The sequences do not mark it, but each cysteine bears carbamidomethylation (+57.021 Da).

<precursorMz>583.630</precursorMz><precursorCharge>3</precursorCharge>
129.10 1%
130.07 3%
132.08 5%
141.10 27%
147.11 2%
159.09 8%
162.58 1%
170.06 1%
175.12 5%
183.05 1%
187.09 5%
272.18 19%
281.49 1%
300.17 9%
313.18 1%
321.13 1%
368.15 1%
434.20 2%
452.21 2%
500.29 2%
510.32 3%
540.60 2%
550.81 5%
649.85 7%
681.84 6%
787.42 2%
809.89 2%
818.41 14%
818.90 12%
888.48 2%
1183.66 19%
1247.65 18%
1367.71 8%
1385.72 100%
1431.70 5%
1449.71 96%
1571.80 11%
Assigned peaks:
* 159.09 = immonium W
* 175.12 = y(1)
* 272.18 = a(2)
* 300.17 = b(2)
* 500.29 = y(9)^2
* 510.32 = y(4)-17
* 550.81 = y(10)^2
* 649.85 = y(12)-64^2
* 681.84 = y(12)^2
* 809.89 = y(14)-17^2
* 818.41 = y(14)^2
* 1183.66 = y(11)-64
* 1247.65 = y(11)
* 1385.72 = y(13)-64
* 1431.70 = y(13)-18
* 1449.71 = y(13)
* 1571.80 = y(14)-64
Sequences that fit:
- LWSDM[Oxidation]TNSGTIPVRR	firm
Calculated mass: 1747.8676 Da; Intensity explained: 80%; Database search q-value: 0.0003; Source protein: Pentatricopeptide repeat-containing protein 2, mitochondrial-like (LOC113504744, A0A7E5WRQ0); Location: 214-228; Organism: Trichoplusia ni; Measured neutral mass: 1747.868 Da

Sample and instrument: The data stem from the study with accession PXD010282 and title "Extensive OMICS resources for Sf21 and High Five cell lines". Organisms in this study: Spodoptera frugiperda and Trichoplusia ni. The proteins had been digested by trypsin. Note that fragments of known charge are reported as if singly charged.